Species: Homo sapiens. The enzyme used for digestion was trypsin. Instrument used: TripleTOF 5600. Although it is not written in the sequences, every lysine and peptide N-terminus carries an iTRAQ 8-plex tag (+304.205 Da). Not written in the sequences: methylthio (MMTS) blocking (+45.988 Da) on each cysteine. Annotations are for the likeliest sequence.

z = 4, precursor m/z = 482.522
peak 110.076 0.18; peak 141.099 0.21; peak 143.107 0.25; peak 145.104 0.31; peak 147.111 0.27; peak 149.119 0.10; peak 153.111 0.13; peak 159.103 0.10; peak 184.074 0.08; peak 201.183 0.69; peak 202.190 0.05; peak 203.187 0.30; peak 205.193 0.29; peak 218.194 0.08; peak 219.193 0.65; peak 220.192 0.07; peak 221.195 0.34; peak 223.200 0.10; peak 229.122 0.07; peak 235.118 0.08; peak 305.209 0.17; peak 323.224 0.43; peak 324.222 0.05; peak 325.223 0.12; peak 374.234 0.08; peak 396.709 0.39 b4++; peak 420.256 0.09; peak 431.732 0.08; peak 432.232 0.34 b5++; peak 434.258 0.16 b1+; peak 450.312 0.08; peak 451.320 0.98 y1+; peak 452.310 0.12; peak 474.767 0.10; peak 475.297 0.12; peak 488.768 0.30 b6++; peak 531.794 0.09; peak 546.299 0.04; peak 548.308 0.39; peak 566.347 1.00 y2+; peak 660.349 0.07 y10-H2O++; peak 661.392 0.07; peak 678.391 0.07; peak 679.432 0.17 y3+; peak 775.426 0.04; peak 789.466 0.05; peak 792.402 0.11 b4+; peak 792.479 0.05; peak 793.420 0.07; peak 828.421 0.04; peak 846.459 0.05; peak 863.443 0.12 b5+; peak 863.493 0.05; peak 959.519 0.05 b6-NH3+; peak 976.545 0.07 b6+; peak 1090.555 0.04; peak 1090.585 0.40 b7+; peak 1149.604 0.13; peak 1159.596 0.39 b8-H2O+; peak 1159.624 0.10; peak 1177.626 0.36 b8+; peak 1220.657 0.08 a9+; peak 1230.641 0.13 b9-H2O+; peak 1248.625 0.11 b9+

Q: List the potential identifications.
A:
#1 ERSDALNSAIDK	0.99